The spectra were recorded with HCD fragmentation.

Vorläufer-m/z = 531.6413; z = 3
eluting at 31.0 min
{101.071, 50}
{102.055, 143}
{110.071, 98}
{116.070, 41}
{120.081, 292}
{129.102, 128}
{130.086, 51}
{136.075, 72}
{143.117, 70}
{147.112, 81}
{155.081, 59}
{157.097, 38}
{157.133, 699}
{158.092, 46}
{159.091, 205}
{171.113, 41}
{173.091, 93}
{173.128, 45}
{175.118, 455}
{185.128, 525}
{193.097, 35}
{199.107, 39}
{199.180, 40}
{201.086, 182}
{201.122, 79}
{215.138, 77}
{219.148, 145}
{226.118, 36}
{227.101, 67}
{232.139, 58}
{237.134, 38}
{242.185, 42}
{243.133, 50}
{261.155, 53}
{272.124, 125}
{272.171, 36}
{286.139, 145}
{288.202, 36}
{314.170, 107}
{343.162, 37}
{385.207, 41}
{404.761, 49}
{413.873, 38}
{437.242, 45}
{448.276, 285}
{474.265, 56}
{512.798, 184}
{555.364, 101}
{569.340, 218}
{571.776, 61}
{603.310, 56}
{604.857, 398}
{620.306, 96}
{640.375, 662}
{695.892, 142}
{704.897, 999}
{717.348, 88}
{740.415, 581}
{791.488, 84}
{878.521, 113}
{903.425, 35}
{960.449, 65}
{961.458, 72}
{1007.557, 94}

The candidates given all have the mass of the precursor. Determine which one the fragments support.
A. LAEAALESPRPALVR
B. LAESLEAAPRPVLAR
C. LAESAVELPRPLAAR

Choice A (LAEAALESPRPALVR). The matched b and y ions number 12 for A, 8 for B and 6 for C.

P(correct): 99%
Identified fragments:
102.055 imm(E)
157.133 a2
158.092 y1-NH3
173.091 AE-CO internal
175.118 y1
185.128 b2
201.086 AE internal
215.138 LE-CO internal
243.133 LE internal
272.124 AEA internal
314.170 b3
343.162 AEAA internal
385.207 b4
404.761 y7++
448.276 y8++
512.798 y9++
555.364 y5
604.857 y11++
640.375 y12++
695.892 y13-H2O++
704.897 y13++
740.415 y14++
791.488 y7-NH3
878.521 y8-NH3
1007.557 y9-NH3